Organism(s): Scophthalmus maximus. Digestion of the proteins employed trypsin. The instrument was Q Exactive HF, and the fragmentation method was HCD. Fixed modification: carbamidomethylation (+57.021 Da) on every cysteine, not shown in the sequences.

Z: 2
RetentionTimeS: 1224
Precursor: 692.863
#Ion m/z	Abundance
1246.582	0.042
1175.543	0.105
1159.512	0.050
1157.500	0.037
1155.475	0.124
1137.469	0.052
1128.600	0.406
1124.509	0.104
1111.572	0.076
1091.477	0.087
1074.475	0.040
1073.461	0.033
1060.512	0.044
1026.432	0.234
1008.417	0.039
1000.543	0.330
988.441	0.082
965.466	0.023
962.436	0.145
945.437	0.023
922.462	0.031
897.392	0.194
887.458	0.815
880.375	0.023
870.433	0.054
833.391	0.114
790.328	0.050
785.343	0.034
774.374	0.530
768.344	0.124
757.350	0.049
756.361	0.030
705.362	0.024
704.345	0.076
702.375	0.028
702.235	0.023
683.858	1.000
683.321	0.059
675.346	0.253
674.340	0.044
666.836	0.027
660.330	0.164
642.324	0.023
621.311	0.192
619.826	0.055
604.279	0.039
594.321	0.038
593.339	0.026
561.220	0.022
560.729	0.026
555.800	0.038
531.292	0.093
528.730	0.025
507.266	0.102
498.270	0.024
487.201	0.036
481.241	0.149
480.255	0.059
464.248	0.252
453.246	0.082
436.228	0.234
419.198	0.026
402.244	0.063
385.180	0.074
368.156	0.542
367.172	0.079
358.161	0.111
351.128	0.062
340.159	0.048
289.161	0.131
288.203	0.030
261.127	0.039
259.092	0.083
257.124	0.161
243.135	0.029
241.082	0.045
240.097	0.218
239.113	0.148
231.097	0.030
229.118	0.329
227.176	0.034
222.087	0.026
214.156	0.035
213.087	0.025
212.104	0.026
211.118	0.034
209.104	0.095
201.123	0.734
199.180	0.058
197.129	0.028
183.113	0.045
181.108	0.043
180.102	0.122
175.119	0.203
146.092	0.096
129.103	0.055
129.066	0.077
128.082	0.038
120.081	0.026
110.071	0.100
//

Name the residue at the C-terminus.
R (arginine).

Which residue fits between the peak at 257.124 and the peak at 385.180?
Subtraction gives 128.056, which matches the residue mass of glutamine (Q) (128.059).

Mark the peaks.
175.119 (y1), 199.180 (int. IL-CO), 227.176 (int. IL), 231.097 (int. EE-CO), 239.113 (b2-H2O), 240.097 (b2-NH3), 241.082 (int. EE-H2O), 257.124 (b2), 259.092 (int. EE), 288.203 (y2), 367.172 (b3-H2O), 368.156 (b3-NH3), 385.180 (b3), 402.244 (y3), 480.255 (b4-H2O), 481.241 (b4-NH3), 498.270 (b4), 531.292 (y4), 555.800 (y9-H2O^2), 593.339 (b5-H2O), 594.321 (b5-NH3), 619.826 (y10-H2O^2), 642.324 (y5-H2O), 660.330 (y5), 683.858 (parent-H2O^2), 756.361 (y6-H2O), 757.350 (y6-NH3), 774.374 (y6), 870.433 (y7-NH3), 887.458 (y7), 965.466 (b8-H2O), 1000.543 (y8), 1111.572 (y9-NH3), 1128.600 (y9)

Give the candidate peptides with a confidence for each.
* QQQILNEENLR (confidence 99%)
Probably mixed in: DLEEEM(+15.99)NAFNR (2+), giving 229.118 (b2), 289.161 (y2), 358.161 (b3), 436.228 (y3), 487.201 (b4), 507.266 (y4), 621.311 (y5), 768.344 (y6), 897.392 (y7), 1026.432 (y8), 1155.475 (y9)